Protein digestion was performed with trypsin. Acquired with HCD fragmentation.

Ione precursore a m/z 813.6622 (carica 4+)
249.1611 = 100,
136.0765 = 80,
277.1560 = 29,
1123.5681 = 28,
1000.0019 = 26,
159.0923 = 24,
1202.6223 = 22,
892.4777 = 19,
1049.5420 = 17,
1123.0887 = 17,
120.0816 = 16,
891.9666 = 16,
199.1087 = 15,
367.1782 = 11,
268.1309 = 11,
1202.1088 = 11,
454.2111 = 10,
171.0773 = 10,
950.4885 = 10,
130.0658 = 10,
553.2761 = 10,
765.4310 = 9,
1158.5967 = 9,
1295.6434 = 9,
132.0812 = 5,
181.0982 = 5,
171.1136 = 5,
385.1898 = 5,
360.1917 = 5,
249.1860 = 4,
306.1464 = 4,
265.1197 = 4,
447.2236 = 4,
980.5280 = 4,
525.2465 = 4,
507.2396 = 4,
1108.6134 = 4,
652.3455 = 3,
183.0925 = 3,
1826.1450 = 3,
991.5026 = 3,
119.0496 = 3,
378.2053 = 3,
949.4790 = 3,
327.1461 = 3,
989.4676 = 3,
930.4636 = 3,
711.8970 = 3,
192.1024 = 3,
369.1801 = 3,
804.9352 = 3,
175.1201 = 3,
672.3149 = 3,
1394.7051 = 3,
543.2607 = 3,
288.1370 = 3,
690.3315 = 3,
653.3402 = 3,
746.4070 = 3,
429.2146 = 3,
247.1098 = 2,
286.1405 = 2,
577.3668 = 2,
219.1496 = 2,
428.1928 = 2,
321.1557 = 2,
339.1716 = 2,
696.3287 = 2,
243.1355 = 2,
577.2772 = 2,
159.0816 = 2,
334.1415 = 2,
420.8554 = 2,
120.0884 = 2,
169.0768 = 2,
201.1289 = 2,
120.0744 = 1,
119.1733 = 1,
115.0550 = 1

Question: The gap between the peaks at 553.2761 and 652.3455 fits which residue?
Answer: Peak-to-peak difference 99.0694; matches valine (V), residue mass 99.0684.

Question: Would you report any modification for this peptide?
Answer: Nope.

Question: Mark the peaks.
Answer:
ion	m/z
a2+	249.1611
Y immonium	136.0765
b2+	277.1560
y17++	1000.0019
W immonium	159.0923
y18++	1049.5420
y19++	1123.0887
F immonium	120.0816
y15++	891.9666
int. PT	199.1087
int. PTW-H2O	367.1782
y4-H2O++	268.1309
y21++	1202.1088
y4+	553.2761
y6+	765.4310
y20++	1158.5967
int. PT-H2O	181.0982
int. PT-CO	171.1136
int. PTW	385.1898
b3-H2O+	360.1917
int. SAF	306.1464
int. YT	265.1197
b4-H2O+	447.2236
y8+	980.5280
y9+	1108.6134
y5+	652.3455
y17-NH3++	991.5026
b3+	378.2053
y16++	949.4790
b9-H2O+	989.4676
y12++	711.8970
y13++	804.9352
y1+	175.1201
int. PTWSA	543.2607
int. TW	288.1370
int. PTWSAF	690.3315
int. YT-H2O	247.1098
int. TSP	286.1405

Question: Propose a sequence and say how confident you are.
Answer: IYTSPTWSAFVTDSSWSARKSQLVYQSR (firm, 99%)

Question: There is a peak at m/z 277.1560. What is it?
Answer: Ion b2+ is the peak at m/z 277.1560: the first 2 residues (IY), charge 1+.